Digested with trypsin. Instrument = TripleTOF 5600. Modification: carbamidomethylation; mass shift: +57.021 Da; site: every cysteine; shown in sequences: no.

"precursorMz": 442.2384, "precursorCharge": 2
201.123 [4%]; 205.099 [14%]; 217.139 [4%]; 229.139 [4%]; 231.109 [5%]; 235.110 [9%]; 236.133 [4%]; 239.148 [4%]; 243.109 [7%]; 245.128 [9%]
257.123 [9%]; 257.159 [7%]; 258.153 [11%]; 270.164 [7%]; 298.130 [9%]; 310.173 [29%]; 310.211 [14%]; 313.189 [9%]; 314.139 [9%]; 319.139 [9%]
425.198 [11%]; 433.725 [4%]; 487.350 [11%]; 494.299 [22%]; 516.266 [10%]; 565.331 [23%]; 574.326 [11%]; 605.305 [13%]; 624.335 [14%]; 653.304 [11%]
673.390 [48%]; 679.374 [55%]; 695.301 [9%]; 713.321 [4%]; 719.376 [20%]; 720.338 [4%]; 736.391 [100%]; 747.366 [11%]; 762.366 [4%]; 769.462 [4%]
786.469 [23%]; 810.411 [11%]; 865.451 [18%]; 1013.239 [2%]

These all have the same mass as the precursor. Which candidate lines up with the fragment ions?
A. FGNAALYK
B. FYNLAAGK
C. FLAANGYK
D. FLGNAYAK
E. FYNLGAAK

Candidate A, FGNAALYK. Matched b and y ions by option: 7 for A, 1 for B, 2 for C, 1 for D and 1 for E.

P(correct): 99%
Fragment assignments: y7 (736.391), y6 (679.374), y2 (310.173), y5 (565.331), y4 (494.299), y7-NH3 (719.376), b2 (205.099), b3 (319.139), int NAA (257.123), int GNA (243.109), b7-NH3 (720.338), precursor-NH3++ (433.725)